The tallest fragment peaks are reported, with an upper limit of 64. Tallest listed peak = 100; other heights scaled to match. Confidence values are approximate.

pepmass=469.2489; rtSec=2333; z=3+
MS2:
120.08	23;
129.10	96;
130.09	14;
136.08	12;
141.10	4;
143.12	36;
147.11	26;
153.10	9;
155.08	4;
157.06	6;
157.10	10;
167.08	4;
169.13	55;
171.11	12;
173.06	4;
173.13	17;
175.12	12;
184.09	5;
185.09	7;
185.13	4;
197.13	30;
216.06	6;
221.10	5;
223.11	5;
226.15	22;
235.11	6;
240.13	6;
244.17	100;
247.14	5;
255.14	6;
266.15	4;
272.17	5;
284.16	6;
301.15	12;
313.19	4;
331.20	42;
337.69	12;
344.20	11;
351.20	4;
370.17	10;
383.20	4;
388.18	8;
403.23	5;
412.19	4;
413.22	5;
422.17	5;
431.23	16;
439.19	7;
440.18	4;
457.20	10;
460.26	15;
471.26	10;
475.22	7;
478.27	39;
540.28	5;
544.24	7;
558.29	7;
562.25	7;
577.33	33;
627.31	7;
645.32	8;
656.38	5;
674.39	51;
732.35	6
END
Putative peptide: GIKGDSSSPVFSPK
Assignment confidence: confident
Alternative assignments: n/a
PTMs: none
Theoretical neutral mass: 1404.7249 Da
Bond coverage: 10 of 13
Neutral mass: 1404.725 Da
Order not shown by the fragments: G1-I2, K3-D5
Identified fragments: 120.08 = imm. F, 129.10 = y1-18, 130.09 = y1-17, 141.10 = b3-18^2+, 143.12 = a2, 147.11 = y1, 153.10 = b2-18, 157.10 = y3-18^2+, 167.08 = internal-SP-18, 169.13 = internal-PV-28, 171.11 = b2, 173.06 = internal-GD, 185.09 = internal-SP, 197.13 = internal-PV, 226.15 = y2-18, 235.11 = internal-FS, 244.17 = y2, 247.14 = internal-VF, 266.15 = internal-SPV-18, 284.16 = internal-SPV, 301.15 = internal-KGD, 313.19 = y3-18, 331.20 = y3, 337.69 = y6^2+, 344.20 = internal-PVF, 388.18 = internal-KGDS, 431.23 = internal-SPVF, 460.26 = y4-18, 471.26 = b5, 478.27 = y4, 540.28 = b6-18, 558.29 = b6, 577.33 = y5, 627.31 = b7-18, 645.32 = b7, 656.38 = y6-18, 674.39 = y6, 732.35 = b8

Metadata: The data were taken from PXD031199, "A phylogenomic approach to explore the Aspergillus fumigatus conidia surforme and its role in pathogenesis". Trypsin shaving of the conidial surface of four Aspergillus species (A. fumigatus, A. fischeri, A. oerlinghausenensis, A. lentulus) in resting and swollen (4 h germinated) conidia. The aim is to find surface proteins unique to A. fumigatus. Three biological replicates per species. Experimental condition: material: conidial surface peptides (trypsin shaving); medium: potato dextrose agar. Protein digestion was performed with trypsin. Tandem mass spectra were obtained on Q Exactive HF.